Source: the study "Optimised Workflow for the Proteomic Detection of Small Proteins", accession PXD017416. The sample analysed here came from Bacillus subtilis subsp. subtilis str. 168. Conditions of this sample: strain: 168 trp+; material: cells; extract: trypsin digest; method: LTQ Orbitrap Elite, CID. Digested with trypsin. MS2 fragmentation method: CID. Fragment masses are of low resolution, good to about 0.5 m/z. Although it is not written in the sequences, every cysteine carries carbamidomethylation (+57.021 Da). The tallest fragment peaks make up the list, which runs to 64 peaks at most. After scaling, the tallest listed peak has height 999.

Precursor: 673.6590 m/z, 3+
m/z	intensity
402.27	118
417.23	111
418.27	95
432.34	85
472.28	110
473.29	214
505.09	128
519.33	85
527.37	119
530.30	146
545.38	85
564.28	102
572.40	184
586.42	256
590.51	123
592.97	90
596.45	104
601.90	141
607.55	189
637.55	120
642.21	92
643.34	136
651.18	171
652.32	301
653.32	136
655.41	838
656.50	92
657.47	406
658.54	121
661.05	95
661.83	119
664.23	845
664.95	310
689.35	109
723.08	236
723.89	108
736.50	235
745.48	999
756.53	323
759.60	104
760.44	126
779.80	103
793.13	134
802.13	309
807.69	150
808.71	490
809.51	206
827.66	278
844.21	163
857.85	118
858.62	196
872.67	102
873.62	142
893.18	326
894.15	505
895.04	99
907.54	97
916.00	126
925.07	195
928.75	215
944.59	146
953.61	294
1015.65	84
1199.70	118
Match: IGDMIWTASHTN(+0.98)GSSAITR [0.65]; or anything else [0.35]
Precursor neutral mass: 2017.955 Da
What each peak is: 907.54 is y9, 601.90 is y12++ +ASH, 652.32 is y13++ +T, 745.48 is y14++ +W, 802.13 is y15++ +I, 925.07 is y17++ +DM, 953.61 is y18++ +G, 417.23 is b4, 530.30 is b5 +I, 607.55 is b11++, 664.95 is b12++ +N(+0.98), 872.67 is b17++